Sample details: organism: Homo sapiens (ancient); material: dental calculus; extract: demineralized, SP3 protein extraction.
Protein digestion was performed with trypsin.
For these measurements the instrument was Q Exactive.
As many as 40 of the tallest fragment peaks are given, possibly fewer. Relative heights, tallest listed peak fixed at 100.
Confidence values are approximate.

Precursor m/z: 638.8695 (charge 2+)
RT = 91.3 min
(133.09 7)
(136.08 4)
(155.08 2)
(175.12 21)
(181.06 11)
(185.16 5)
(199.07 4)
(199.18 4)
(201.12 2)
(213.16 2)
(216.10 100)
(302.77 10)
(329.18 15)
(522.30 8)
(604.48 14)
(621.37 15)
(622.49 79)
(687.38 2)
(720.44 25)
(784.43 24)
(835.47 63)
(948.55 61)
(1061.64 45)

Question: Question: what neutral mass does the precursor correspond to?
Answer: 1275.724 Da, obtained as 2 × (m/z − 1.00728).

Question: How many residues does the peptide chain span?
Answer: It has 11 residues.

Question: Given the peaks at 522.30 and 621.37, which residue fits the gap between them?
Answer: The interval measures 99.07 and matches valine (V), residue mass 99.07.

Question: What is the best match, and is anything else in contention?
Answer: SQIIDVVSLFR
Conf.: near certain, 99%

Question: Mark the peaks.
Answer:
y1 175.12
b2-NH3 199.07
int. SL 201.12
b2 216.10
b3 329.18
y4 522.30
y5 621.37
y6 720.44
y7 835.47
y8 948.55
y9 1061.64

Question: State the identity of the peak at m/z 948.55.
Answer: Peak m/z 948.55 -> y8: the last 8 residues (IDVVSLFR), charge 1+.

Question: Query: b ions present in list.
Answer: b2 and b3.